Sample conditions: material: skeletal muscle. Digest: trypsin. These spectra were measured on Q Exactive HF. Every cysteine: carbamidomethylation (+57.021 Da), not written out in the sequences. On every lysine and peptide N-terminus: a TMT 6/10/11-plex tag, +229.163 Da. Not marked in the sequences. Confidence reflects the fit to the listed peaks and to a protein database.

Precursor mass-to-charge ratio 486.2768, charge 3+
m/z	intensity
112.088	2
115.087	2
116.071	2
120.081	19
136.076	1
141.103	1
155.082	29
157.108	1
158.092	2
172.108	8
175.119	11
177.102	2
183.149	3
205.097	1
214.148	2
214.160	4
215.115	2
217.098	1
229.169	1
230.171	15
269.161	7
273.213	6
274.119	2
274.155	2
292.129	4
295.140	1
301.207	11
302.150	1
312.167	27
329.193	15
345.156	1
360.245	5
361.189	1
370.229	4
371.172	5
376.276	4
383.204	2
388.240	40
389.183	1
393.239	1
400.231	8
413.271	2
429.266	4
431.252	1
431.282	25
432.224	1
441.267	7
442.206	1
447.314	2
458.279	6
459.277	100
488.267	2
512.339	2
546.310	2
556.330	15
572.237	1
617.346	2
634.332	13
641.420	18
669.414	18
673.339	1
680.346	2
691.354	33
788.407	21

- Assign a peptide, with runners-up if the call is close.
  ASAPLPGFSAPGR (prob. 99%)

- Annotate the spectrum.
  459.28: b3, 388.24: b2, 691.35: y7, 155.08: int(PG), 312.17: y3-NH3, 431.28: a3, 788.41: y8, 120.08: F immonium, 641.42: a5, 669.41: b5, 329.19: y3, 556.33: b4, 230.17: whole tag, 634.33: y6, 175.12: y1, 301.21: b1, 400.23: y4, 441.27: b3-H2O, 273.21: a1, 360.25: a2, 292.13: int(GFS), 370.23: b2-H2O, 383.20: y4-NH3, 158.09: y1-NH3, 112.09: R-NH3 immonium, 274.12: int(GFS-H2O), 215.12: y2-NH3, 177.10: int(GF-CO), 389.18: int(PGFS), 673.34: y7-H2O, 205.10: int(GF), 157.11: y1-H2O, 302.15: int(PGF)

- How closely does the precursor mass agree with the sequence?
  Error +3.3 ppm vs. calculated m/z 486.2752.

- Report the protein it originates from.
  Heat shock protein beta-6 (Hspb6, Q5EBG6), residues 15 to 27.

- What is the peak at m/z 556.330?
  The peak at m/z 556.330 is assigned to b4, which represents the first 4 residues (ASAP), charge 1+.

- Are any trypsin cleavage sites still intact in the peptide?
  Zero.